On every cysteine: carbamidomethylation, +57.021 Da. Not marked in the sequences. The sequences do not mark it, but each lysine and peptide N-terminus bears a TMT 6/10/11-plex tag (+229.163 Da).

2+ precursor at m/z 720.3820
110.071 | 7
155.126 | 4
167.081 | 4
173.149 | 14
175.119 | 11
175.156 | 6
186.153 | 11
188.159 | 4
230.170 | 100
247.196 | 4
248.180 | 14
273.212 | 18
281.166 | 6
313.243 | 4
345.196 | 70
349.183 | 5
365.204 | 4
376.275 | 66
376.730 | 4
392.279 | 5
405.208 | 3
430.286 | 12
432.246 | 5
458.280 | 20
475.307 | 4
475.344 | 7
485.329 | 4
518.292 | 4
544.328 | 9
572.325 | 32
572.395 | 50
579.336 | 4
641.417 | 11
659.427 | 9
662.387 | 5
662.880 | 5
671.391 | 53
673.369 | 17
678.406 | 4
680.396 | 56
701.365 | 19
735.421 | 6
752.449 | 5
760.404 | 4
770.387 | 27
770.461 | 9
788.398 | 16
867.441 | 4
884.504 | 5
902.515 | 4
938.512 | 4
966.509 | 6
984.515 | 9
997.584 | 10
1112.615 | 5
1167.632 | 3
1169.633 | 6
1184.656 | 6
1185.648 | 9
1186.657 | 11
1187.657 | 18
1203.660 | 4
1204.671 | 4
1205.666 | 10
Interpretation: DLNES(ph)PVK (prob. 99%)
PTMs: phosphorylation on S5 | Chemical formula: C54[13C]8H105N12[15N]2O22P | Calculated monoisotopic mass: 1438.7475 Da | Share of listed intensity explained: 60% | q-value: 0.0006 | Protein: BRCA1-A complex subunit RAP80 (UIMC1, Q96RL1) | Position in protein: 673-680 | Taxon: Homo sapiens | Stretches of unproven order: none
Matched peaks: 230.17 -> intact tag | 345.20 -> b1 | 376.28 -> y1 | 430.29 -> a2 | 458.28 -> b2 | 475.34 -> y2 | 544.33 -> a3 | 572.33 -> b3 | 572.40 -> y3 | 641.42 -> y4-H3PO4 | 671.39 -> prec-H3PO4^2 | 673.37 -> a4 | 701.37 -> b4 | 770.39 -> b5-H3PO4 | 770.46 -> y5-H3PO4 | 867.44 -> b6-H3PO4 | 884.50 -> y6-H3PO4 | 966.51 -> b7-H3PO4 | 997.58 -> y7-H3PO4

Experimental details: Source organism: Homo sapiens. Sample conditions: strain: HuCCT1; material: biliary tract cancer cells; extract: IMAC phosphopeptide enrichment. The peptides come from proteins digested with trypsin. The peptides were measured on Q Exactive.